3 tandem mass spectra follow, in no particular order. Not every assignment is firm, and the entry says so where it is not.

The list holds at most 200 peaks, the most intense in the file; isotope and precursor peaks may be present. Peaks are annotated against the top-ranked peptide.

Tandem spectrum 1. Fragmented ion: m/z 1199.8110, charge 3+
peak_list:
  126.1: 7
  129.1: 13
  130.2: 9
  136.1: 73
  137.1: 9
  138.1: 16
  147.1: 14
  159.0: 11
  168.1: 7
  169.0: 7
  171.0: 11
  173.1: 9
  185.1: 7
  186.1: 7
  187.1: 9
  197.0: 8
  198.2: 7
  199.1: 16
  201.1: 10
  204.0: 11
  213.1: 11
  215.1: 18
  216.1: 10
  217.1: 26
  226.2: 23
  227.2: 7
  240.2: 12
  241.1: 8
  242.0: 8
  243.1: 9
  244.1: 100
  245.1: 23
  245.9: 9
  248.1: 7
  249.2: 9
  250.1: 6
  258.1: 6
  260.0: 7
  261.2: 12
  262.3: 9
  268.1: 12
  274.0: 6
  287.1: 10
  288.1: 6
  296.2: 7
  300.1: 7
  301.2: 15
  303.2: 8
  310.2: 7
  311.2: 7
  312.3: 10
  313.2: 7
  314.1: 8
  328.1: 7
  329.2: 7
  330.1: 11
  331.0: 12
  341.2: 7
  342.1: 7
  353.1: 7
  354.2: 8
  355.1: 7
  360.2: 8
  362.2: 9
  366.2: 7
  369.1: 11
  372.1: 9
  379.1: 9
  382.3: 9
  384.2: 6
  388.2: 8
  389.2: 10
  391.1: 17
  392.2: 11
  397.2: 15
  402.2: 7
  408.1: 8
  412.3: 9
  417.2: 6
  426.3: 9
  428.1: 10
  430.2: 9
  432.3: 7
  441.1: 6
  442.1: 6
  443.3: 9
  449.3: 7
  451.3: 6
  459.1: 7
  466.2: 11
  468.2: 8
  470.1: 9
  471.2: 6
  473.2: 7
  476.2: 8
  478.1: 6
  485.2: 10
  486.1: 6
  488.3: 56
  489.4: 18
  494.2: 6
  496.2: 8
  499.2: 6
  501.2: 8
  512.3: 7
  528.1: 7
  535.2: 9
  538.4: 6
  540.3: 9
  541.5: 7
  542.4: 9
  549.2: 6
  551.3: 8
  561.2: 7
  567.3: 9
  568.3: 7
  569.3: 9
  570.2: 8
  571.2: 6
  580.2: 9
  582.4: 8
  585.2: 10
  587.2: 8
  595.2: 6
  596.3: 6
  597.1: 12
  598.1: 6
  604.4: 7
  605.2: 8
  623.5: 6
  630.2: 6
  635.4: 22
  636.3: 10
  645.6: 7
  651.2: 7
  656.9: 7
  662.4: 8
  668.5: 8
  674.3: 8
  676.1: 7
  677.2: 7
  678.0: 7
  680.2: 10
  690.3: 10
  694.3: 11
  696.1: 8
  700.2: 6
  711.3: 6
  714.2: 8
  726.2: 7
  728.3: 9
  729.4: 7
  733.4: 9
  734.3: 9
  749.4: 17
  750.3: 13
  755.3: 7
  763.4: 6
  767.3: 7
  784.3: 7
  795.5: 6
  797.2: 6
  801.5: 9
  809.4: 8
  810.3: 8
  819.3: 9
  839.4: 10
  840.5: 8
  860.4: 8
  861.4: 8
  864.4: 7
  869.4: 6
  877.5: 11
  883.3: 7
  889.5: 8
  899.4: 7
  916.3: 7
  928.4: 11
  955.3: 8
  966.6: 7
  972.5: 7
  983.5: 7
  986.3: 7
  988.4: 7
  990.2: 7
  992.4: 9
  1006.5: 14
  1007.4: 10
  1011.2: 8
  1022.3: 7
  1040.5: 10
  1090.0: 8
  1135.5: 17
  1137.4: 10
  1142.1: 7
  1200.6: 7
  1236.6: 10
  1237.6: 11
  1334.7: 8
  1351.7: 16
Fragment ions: none
Sequences that fit: no peptide assigned

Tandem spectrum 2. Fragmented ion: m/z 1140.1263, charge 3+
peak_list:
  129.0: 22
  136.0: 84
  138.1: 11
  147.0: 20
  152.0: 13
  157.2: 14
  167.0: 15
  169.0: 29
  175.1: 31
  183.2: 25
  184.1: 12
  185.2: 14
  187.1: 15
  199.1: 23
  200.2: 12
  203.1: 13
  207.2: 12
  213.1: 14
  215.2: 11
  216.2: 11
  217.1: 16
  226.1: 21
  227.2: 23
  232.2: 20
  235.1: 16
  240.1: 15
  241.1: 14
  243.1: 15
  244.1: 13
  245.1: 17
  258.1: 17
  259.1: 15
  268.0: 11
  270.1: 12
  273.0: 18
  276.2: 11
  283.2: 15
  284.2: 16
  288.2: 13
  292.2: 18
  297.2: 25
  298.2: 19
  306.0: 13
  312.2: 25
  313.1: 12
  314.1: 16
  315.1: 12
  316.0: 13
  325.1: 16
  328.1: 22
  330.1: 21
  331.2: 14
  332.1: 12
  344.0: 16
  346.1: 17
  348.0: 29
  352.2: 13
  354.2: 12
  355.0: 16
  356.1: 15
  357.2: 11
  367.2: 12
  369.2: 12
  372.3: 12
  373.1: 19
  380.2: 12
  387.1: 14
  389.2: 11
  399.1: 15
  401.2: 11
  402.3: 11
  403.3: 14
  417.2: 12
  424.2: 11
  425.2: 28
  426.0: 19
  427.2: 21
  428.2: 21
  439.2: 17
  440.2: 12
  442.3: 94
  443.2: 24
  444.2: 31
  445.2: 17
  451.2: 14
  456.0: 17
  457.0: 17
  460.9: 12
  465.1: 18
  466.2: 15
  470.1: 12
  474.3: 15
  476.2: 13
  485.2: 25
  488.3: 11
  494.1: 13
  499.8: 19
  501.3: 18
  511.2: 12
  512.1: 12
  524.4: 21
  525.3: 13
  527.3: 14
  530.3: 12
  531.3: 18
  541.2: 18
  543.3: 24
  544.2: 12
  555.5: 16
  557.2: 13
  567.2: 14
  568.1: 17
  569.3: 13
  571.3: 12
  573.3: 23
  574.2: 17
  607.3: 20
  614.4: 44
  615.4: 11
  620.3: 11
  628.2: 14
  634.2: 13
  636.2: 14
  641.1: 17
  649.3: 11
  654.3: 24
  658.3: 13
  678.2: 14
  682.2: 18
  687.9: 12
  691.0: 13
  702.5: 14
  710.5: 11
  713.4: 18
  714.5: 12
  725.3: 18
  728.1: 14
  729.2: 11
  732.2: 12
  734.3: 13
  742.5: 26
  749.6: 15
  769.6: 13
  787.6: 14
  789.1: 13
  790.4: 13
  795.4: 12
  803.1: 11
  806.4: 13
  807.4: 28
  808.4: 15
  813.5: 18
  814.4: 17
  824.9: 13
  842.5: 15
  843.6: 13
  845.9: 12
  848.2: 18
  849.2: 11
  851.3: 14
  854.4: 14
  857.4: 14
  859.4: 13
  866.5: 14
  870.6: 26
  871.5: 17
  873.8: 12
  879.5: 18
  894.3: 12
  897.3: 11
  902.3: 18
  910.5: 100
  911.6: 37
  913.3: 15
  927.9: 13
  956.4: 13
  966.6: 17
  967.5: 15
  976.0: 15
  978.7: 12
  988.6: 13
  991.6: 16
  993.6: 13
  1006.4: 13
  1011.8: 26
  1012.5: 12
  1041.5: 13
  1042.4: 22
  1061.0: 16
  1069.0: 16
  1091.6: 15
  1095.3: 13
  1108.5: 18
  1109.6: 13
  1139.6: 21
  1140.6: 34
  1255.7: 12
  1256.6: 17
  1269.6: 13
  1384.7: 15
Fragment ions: none
Sequences that fit: not identified

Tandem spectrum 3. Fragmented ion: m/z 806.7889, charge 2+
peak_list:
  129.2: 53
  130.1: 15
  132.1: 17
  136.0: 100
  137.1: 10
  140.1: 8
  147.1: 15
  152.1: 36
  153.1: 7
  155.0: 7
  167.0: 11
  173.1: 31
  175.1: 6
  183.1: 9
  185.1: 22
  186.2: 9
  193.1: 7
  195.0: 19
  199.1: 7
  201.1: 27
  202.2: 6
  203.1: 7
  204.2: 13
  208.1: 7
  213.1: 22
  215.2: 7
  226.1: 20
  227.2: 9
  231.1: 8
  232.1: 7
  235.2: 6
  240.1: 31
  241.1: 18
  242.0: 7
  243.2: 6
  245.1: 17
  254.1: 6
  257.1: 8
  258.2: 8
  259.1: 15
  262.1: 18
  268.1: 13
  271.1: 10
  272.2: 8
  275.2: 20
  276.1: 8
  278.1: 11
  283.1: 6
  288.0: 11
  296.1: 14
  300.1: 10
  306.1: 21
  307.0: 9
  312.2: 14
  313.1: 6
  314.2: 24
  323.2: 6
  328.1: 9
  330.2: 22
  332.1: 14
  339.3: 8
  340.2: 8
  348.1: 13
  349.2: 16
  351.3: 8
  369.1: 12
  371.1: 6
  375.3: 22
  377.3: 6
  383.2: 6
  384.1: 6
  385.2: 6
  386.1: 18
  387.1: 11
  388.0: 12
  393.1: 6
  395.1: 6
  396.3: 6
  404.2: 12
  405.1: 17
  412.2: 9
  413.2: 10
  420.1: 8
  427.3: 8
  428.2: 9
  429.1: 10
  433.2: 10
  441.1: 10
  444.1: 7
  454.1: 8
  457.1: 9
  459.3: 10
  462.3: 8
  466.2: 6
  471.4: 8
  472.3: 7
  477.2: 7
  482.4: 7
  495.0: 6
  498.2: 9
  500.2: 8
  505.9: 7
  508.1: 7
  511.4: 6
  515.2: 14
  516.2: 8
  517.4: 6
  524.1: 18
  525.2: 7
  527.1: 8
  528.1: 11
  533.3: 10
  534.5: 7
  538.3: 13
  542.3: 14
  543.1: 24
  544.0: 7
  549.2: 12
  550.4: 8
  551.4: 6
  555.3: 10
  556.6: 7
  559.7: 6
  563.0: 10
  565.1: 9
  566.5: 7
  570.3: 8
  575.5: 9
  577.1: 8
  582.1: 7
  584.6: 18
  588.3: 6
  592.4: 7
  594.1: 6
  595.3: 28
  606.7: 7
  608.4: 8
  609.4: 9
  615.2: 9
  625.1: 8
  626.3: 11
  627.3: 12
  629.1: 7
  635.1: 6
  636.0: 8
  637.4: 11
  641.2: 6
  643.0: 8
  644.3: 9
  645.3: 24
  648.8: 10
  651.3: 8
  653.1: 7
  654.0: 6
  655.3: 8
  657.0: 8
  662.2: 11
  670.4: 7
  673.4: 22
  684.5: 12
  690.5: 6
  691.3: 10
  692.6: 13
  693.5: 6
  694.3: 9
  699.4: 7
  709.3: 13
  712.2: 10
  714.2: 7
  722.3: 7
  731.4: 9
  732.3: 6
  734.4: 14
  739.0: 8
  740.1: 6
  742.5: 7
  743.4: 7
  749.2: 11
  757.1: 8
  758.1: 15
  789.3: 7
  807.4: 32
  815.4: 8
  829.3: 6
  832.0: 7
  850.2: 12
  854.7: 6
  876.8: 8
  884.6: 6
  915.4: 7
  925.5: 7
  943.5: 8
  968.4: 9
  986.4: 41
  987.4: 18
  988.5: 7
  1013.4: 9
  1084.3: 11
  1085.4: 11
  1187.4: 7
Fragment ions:
- 147.1: y1 +K
- 204.2: y2 +G
- 275.2: y3 +A
- 404.2: y4 +E
- 533.3: y5 +E
- 662.2: y6 +E
- 829.3: y7 +S[Phospho]
- 231.1: b2 +ET
- 332.1: b3 +T
- 129.2: y1-H2O
- 257.1: y3-H2O
- 731.4: y7-H3PO4
- 1013.4: y9-H3PO4
- 1084.3: y10-H3PO4
- 213.1: b2-H2O
- 314.2: b3-H2O
- 413.2: b4-H2O
- 651.3: b6-H2O
- 203.1: a2
Sequences that fit: {"ETTVAS[Phospho]DS[Phospho]EEEAGK": "65%", "ETT[Phospho]VAS[Phospho]DSEEEAGK": "25%"}
These differ only in where the modification sits.

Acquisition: Biological source: Mus musculus. Instrument | Orbitrap Fusion Lumos. Fragments were measured at unit resolution, so match them within 0.5 m/z.